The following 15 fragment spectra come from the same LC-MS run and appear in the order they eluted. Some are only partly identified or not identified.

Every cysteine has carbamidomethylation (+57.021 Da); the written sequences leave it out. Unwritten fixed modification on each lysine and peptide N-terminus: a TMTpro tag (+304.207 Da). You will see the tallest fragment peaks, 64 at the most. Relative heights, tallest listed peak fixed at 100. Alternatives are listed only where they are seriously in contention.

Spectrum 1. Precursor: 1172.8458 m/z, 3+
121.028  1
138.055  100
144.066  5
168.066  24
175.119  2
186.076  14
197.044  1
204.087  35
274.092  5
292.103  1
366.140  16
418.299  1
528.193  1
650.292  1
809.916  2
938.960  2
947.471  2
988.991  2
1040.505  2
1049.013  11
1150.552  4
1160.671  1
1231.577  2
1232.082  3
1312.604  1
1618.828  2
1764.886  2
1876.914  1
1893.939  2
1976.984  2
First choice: LQNNENNISCVER carrying about 1623 Da of N-glycan of unsettled composition
Certainty: probable
Measured neutral mass: 3515.516 Da
Fragment assignments: 138.055 (HexNAc fragment), 144.066 (HexNAc fragment), 168.066 (HexNAc-2H2O), 175.119 (y1), 186.076 (HexNAc-H2O), 204.087 (HexNAc), 366.140 (HexHexNAc), 418.299 (b1), 528.193 (Hex2HexNAc), 650.292 (y5), 947.471 (Y0++), 1049.013 (Y1++), 1150.552 (Y2++), 1231.577 (Y3++), 1232.082 (Y3++ M+1), 1312.604 (Y4++), 1893.939 (Y0)

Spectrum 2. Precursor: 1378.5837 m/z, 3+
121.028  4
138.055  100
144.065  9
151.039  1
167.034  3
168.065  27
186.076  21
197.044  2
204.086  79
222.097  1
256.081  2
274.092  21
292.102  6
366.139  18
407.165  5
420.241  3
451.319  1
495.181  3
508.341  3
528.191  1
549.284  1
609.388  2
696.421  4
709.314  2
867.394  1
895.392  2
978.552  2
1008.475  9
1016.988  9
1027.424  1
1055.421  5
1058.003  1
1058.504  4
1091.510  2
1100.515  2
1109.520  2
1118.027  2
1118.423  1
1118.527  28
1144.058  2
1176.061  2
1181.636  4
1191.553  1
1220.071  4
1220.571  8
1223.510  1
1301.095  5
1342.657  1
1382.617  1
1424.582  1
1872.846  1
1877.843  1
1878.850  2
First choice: DECWCPAN(HexNAc5Hex4Fuc1NeuAc1)STGK
Certainty: probable
Modified residues: an N-glycan of composition HexNAc5Hex4Fuc1NeuAc1 on N8 | Calculated mass: 4132.7254 Da | Measured neutral mass: 4132.729 Da
Fragment assignments: 138.055 (HexNAc fragment), 144.065 (HexNAc fragment), 168.065 (HexNAc-2H2O), 186.076 (HexNAc-H2O), 204.086 (HexNAc), 274.092 (NeuAc-H2O), 292.102 (NeuAc), 366.139 (HexHexNAc), 420.241 (b1), 451.319 (y1), 508.341 (y2), 528.191 (Hex2HexNAc), 549.284 (b2), 609.388 (y3), 696.421 (y4), 709.314 (b3), 867.394 (a4), 895.392 (b4), 978.552 (y7), 1016.988 (Y0++), 1027.424 (a5), 1055.421 (b5), 1118.527 (Y1++), 1191.553 (Y1+Fuc++), 1220.071 (Y2++), 1220.571 (Y2++ M+1), 1223.510 (b7), 1301.095 (Y3++), 1424.582 (b9)

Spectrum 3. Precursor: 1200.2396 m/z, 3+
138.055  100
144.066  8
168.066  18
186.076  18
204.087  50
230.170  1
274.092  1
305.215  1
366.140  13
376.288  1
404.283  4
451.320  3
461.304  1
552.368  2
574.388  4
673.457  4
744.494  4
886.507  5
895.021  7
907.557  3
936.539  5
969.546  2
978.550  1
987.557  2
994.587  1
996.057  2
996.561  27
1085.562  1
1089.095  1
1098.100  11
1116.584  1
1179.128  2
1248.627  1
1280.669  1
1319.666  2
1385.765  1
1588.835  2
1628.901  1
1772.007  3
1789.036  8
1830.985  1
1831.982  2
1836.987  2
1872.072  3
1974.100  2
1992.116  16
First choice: VGLVAYSNETK plus an N-glycan near 1810 Da; its composition is open
Certainty: probable
Measured neutral mass: 3597.697 Da
Fragment assignments: 138.055 (HexNAc fragment), 144.066 (HexNAc fragment), 168.066 (HexNAc-2H2O), 186.076 (HexNAc-H2O), 204.087 (HexNAc), 305.215 (intact tag), 366.140 (HexHexNAc), 376.288 (a1), 404.283 (b1), 451.320 (y1), 461.304 (b2), 552.368 (y2), 574.388 (b3), 673.457 (b4), 744.494 (b5), 895.021 (Y0++), 907.557 (b6), 994.587 (b7), 996.561 (Y1++), 1098.100 (Y2++), 1116.584 (y7), 1179.128 (Y3++), 1385.765 (y10), 1789.036 (Y0), 1992.116 (Y1)

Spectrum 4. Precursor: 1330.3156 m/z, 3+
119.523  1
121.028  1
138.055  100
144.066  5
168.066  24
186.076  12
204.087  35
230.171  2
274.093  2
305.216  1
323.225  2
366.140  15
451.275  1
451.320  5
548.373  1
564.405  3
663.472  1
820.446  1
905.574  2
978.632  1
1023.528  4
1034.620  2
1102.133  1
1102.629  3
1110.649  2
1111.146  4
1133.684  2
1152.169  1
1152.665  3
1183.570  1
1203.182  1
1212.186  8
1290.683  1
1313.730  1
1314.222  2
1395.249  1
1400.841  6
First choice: ANTTQPGIVEGGQVLK with an N-glycan of about 1769 Da, composition not settled
Certainty: probable
Measured neutral mass: 3987.925 Da
Fragment assignments: 138.055 (HexNAc fragment), 144.066 (HexNAc fragment), 168.066 (HexNAc-2H2O), 186.076 (HexNAc-H2O), 204.087 (HexNAc), 305.216 (intact tag), 366.140 (HexHexNAc), 451.320 (y1), 564.405 (y2), 663.472 (y3), 820.446 (b5), 905.574 (y6), 1034.620 (y7), 1110.649 (Y0++), 1111.146 (Y0++ M+1), 1133.684 (y8), 1212.186 (Y1++), 1313.730 (Y2++), 1314.222 (Y2++ M+1), 1400.841 (y11)

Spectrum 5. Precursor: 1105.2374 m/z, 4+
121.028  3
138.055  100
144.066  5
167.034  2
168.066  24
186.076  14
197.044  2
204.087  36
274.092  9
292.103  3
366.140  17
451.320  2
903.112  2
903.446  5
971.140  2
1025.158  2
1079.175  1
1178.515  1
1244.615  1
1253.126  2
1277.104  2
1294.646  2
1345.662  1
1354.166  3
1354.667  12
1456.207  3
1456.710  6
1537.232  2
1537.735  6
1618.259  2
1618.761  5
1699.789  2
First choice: no peptide assigned
Measured neutral mass: 4416.920 Da

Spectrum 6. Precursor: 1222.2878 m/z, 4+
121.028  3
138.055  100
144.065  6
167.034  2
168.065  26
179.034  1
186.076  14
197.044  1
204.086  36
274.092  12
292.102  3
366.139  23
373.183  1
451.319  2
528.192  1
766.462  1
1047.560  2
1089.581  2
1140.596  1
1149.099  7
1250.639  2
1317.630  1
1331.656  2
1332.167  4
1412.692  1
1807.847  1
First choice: not identified
Measured neutral mass: 4885.122 Da

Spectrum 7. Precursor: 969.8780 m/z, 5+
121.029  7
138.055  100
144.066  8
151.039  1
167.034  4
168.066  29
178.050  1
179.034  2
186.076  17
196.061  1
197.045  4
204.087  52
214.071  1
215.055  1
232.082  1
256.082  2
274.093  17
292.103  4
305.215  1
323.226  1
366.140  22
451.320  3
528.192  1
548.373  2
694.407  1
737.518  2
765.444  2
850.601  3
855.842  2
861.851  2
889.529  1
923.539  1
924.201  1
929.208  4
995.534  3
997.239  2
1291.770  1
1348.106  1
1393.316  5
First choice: KIPAINQTITEANEK carrying about 2263 Da of N-glycan of unsettled composition
Certainty: probable
Measured neutral mass: 4844.354 Da
Fragment assignments: 138.055 (HexNAc fragment), 144.066 (HexNAc fragment), 168.066 (HexNAc-2H2O), 186.076 (HexNAc-H2O), 204.087 (HexNAc), 274.093 (NeuAc-H2O), 292.103 (NeuAc), 305.215 (intact tag), 366.140 (HexHexNAc), 451.320 (y1), 528.192 (Hex2HexNAc), 694.407 (y3), 737.518 (b1), 765.444 (y4), 850.601 (b2), 929.208 (Y1+++), 995.534 (y6), 1291.770 (Y0++), 1393.316 (Y1++)

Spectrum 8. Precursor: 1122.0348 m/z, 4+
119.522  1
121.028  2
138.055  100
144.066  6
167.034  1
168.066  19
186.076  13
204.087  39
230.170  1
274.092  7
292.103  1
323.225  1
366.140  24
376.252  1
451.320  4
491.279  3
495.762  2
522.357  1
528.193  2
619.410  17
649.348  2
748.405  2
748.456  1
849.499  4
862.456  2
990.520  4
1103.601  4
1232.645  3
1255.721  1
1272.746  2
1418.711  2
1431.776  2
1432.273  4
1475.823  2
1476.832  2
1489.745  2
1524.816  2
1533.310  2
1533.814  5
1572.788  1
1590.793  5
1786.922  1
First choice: ADGTVNQIEGEATPVNLTEPAK, glycosylated (about 1623 Da of glycan, composition uncertain)
Certainty: probable
Measured neutral mass: 4484.110 Da
Fragment assignments: 138.055 (HexNAc fragment), 144.066 (HexNAc fragment), 168.066 (HexNAc-2H2O), 186.076 (HexNAc-H2O), 204.087 (HexNAc), 366.140 (HexHexNAc), 376.252 (b1), 451.320 (y1), 491.279 (b2), 522.357 (y2), 528.193 (Hex2HexNAc), 619.410 (y3), 649.348 (b4), 748.456 (y4), 849.499 (y5), 862.456 (b6), 990.520 (b7), 1103.601 (b8), 1232.645 (b9), 1255.721 (y9-NH3), 1272.746 (y9), 1418.711 (b11), 1431.776 (Y0++), 1432.273 (Y0++ M+1), 1489.745 (b12), 1533.310 (Y1++), 1533.814 (Y1++ M+1), 1572.788 (b13-H2O), 1590.793 (b13), 1786.922 (b15)

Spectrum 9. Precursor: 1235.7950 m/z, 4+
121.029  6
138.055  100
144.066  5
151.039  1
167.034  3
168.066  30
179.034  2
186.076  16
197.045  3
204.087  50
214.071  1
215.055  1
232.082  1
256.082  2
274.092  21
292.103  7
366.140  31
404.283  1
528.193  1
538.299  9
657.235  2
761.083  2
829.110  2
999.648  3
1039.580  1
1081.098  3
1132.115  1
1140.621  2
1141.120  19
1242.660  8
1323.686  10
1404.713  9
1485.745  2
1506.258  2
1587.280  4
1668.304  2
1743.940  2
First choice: no confident match
Measured neutral mass: 4939.151 Da

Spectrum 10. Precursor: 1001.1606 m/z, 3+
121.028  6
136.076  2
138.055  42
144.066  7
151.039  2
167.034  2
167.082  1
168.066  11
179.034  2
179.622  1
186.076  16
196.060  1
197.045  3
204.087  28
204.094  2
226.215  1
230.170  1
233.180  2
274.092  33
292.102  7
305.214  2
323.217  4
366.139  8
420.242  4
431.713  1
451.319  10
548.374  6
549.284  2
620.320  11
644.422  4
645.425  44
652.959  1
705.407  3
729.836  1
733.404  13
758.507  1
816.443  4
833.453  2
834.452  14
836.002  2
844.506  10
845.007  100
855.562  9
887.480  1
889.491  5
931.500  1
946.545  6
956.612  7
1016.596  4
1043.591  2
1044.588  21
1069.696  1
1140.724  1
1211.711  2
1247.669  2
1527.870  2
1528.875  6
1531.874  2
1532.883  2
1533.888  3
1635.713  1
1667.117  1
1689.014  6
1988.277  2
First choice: DEAIT(O-HexNAc2Hex2NeuAc2)PLPPK
Certainty: probable
Modified residues: O-linked sugar of composition HexNAc2Hex2NeuAc2 on T5 | Calculated mass: 3000.4558 Da | Measured neutral mass: 3000.460 Da
Fragment assignments: 138.055 (HexNAc fragment), 144.066 (HexNAc fragment), 168.066 (HexNAc-2H2O), 186.076 (HexNAc-H2O), 204.087 (HexNAc), 274.092 (NeuAc-H2O), 292.102 (NeuAc), 305.214 (intact tag), 323.217 (y3++), 366.139 (HexHexNAc), 420.242 (b1), 451.319 (y1), 548.374 (y2), 549.284 (b2), 620.320 (b3), 645.425 (y3), 705.407 (a4), 733.404 (b4), 758.507 (y4), 816.443 (b5-H2O), 834.452 (b5), 845.007 (Y0++), 855.562 (y5), 931.500 (b6), 946.545 (Y1++), 956.612 (y6), 1016.596 (a7), 1044.588 (b7), 1069.696 (y7), 1140.724 (y8), 1689.014 (Y0)

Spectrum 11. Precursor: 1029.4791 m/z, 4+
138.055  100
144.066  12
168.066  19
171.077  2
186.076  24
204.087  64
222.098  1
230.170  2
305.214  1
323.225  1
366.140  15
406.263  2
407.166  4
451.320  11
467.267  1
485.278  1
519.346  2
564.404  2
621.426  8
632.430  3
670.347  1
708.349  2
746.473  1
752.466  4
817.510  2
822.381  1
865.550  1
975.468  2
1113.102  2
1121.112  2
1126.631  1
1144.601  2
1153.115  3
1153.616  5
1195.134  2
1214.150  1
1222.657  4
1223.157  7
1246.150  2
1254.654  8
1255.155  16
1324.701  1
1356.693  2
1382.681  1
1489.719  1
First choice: TLLNASCDNM(ox)LMGIK, glycosylated (about 1810 Da of glycan, composition uncertain)
Certainty: probable
Measured neutral mass: 4113.887 Da
Fragment assignments: 138.055 (HexNAc fragment), 144.066 (HexNAc fragment), 168.066 (HexNAc-2H2O), 186.076 (HexNAc-H2O), 204.087 (HexNAc), 305.214 (intact tag), 366.140 (HexHexNAc), 406.263 (b1), 451.320 (y1), 519.346 (b2), 564.404 (y2), 621.426 (y3), 632.430 (b3), 746.473 (b4), 752.466 (y4), 817.510 (b5), 865.550 (y5), 1126.631 (y7), 1153.115 (Y0++), 1153.616 (Y0++ M+1), 1254.654 (Y1++), 1255.155 (Y1++ M+1)

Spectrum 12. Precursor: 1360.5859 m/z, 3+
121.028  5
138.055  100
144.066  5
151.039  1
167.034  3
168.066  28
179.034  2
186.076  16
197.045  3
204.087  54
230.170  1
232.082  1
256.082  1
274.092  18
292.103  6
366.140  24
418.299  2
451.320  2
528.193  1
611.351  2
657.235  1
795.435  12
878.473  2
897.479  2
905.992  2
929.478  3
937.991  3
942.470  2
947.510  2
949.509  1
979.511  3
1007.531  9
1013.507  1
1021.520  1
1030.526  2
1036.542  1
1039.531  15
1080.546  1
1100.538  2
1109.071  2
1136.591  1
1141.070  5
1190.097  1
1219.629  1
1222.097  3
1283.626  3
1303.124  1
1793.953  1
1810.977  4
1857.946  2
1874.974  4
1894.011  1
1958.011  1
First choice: LGN(HexNAc4Hex5NeuAc2)WSAM(ox)PSCK
Certainty: probable
Modified residues: an N-glycan of composition HexNAc4Hex5NeuAc2 on N3 and oxidation on M7 | Calculated mass: 4078.7400 Da | Measured neutral mass: 4078.736 Da
Fragment assignments: 138.055 (HexNAc fragment), 144.066 (HexNAc fragment), 168.066 (HexNAc-2H2O), 186.076 (HexNAc-H2O), 204.087 (HexNAc), 274.092 (NeuAc-H2O), 292.103 (NeuAc), 366.140 (HexHexNAc), 418.299 (b1), 451.320 (y1), 528.193 (Hex2HexNAc), 611.351 (y2), 657.235 (HexHexNAcNeuAc), 795.435 (y4), 878.473 (y5-CH4SO), 937.991 (Y0++), 942.470 (y5), 949.509 (y6-CH4SO), 1013.507 (y6), 1036.542 (y7-CH4SO), 1039.531 (Y1++), 1080.546 (b7), 1100.538 (y7), 1141.070 (Y2++), 1222.097 (Y3++), 1303.124 (Y4++), 1874.974 (Y0)

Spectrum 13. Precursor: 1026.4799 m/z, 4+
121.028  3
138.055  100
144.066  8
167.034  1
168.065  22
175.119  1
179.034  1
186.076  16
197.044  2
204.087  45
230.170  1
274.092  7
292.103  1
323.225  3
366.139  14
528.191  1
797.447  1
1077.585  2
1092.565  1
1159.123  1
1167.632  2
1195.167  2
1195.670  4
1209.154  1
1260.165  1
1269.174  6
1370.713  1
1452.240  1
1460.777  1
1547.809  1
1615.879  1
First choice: GPNLTSPASITFTTGLEAPR plus an N-glycan near 1769 Da; its composition is open
Certainty: probable
Measured neutral mass: 4101.890 Da
Fragment assignments: 138.055 (HexNAc fragment), 144.066 (HexNAc fragment), 168.065 (HexNAc-2H2O), 175.119 (y1), 186.076 (HexNAc-H2O), 204.087 (HexNAc), 366.139 (HexHexNAc), 528.191 (Hex2HexNAc), 1092.565 (y10), 1167.632 (Y0++), 1269.174 (Y1++), 1370.713 (Y2++), 1460.777 (y14), 1547.809 (y15)

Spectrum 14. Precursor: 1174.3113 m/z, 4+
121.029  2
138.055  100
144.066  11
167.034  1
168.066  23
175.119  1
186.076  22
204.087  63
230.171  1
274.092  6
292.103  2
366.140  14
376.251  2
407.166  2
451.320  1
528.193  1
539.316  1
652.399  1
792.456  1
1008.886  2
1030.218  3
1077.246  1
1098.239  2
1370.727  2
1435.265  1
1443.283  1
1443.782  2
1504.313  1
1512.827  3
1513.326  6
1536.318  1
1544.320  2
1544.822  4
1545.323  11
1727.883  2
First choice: no reliable match
Measured neutral mass: 4693.216 Da

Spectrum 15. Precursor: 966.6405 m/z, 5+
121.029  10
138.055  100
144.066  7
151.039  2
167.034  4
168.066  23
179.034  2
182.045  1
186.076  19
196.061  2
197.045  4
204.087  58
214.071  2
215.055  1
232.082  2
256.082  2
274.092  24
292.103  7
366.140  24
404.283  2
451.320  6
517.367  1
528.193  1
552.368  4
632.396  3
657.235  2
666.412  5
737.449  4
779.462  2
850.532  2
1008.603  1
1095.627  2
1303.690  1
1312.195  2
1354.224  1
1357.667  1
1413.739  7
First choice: VIDFN(HexNAc4Hex5NeuAc2)CTTSSVSSALANTK with an M+1 precursor
Certainty: probable
Modified residues: an N-glycan of composition HexNAc4Hex5NeuAc2 on N5 | Calculated mass: 4827.1545 Da | Measured neutral mass: 4828.166 Da (M+1 peak)
Fragment assignments: 138.055 (HexNAc fragment), 144.066 (HexNAc fragment), 168.066 (HexNAc-2H2O), 186.076 (HexNAc-H2O), 204.087 (HexNAc), 274.092 (NeuAc-H2O), 292.103 (NeuAc), 366.140 (HexHexNAc), 404.283 (b1), 451.320 (y1), 517.367 (b2), 528.193 (Hex2HexNAc), 552.368 (y2), 632.396 (b3), 657.235 (HexHexNAcNeuAc), 666.412 (y3), 737.449 (y4), 779.462 (b4), 850.532 (y5), 1008.603 (y7), 1095.627 (y8), 1312.195 (Y0++), 1413.739 (Y1++)

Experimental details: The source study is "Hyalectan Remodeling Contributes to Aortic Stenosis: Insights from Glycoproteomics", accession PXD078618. The sample derives from Homo sapiens. Glycoproteomic profiling of human aortic valve leaflets to study extracellular matrix and proteoglycan (hyalectan) remodeling in calcific aortic valve disease. Control valves from transplant donors were compared with noncalcified and calcified regions of diseased valves, multiplexed by TMTpro labelling with a pooled reference channel. Guanidine HCl extracts of valve leaflets; reduction, alkylation, trypsin/LysC digestion, C18 cleanup, TMTpro 16plex labelling, HILIC-Z glycopeptide enrichment into 16 fractions; nanoLC C18 on Orbitrap Ascend with HCD-alt-EThcD. Sample conditions: material: aortic valve leaflet; extract: guanidine HCl extract, glycopeptide enriched (HILIC-Z); multiplexed groups: control valve, noncalcified and calcified regions of diseased valve, pooled reference. Digestion protease: trypsin. Peptides were fragmented with HCD and the spectra were recorded on Orbitrap Ascend.